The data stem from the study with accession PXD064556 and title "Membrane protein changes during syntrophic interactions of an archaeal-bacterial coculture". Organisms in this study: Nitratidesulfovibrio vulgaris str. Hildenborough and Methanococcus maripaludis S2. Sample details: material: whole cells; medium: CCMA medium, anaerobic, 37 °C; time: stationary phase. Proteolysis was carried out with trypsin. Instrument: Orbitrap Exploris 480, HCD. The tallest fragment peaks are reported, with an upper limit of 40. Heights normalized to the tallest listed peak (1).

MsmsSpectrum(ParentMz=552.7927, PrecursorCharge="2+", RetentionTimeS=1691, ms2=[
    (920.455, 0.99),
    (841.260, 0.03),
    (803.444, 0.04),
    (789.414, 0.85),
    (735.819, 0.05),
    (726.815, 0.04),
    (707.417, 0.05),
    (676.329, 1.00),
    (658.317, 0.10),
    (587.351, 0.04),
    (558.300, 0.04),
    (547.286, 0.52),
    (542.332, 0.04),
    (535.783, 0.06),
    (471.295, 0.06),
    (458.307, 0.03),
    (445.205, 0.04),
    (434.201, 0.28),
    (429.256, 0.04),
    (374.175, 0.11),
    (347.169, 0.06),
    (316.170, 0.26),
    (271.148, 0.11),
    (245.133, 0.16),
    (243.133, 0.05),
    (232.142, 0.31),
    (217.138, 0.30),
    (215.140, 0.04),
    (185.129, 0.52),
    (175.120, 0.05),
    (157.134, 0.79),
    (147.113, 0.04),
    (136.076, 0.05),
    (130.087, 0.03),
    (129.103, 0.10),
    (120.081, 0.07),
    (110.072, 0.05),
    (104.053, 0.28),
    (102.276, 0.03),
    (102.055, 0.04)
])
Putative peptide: AIMLELSDGR
Match confidence: 99%
Precursor error: +5.7 ppm
Backbone bonds with an ion: 8 of 9
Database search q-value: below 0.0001
Source protein: histidine kinase (DVU_0013, Q72G47)
Species: Nitratidesulfovibrio vulgaris
Neutral mass: 1103.571 Da
Stretches of unproven order: A1-I2
Peak identities: imm(E) at 102.055 | imm(M) at 104.053 | a2 at 157.134 | y1 at 175.120 | b2 at 185.129 | internal LE-CO at 215.140 | internal IM-CO at 217.138 | y2 at 232.142 | internal LE at 243.133 | internal IM at 245.133 | b3 at 316.170 | y3 at 347.169 | internal MLE at 374.175 | b4 at 429.256 | y4 at 434.201 | y5 at 547.286 | b5 at 558.300 | y6-H2O at 658.317 | y6 at 676.329 | y7 at 789.414 | y8 at 920.455